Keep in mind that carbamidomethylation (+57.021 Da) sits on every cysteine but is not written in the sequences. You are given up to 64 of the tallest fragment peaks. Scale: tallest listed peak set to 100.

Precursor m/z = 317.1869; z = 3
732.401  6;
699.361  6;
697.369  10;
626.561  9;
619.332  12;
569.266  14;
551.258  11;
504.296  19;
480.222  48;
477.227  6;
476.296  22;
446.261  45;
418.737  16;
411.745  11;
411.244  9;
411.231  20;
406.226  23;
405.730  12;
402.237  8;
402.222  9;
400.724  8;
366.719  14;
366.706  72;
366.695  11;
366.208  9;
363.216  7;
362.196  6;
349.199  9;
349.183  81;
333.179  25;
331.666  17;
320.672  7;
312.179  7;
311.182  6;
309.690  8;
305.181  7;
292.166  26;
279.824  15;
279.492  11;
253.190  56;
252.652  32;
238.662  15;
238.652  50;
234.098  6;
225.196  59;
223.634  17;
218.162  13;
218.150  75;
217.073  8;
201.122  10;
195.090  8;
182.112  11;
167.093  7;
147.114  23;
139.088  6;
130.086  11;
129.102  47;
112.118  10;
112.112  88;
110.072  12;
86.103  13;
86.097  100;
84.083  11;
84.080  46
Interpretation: TFVRDIAK
Confidence in the match: tentative, 60%
Also possible: n/a
Observed mass: 948.539 Da
Fragment ions: 147.114 (y1); 218.150 (y2); 446.261 (y4); 223.634 (y4(2+)); 504.296 (b4); 252.652 (b4(2+)); 732.401 (b6); 366.706 (b6(2+)); 402.222 (b7(2+)); 129.102 (y1-H2O); 130.086 (y1-NH3); 201.122 (y2-NH3); 476.296 (a4); 311.182 (precursor-H2O(3+)); 84.080 (imm. K-NH3); 86.097 (imm. L/I)

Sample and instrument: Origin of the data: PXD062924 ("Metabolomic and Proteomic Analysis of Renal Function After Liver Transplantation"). In terms of species, the sample is from Homo sapiens. Sample details: run type: pooled QC; method: iterative MS/MS, 8 µl injection, HSA/immunoglobulin depleted. The peptides result from digestion with trypsin. MS2 fragmentation method: CID.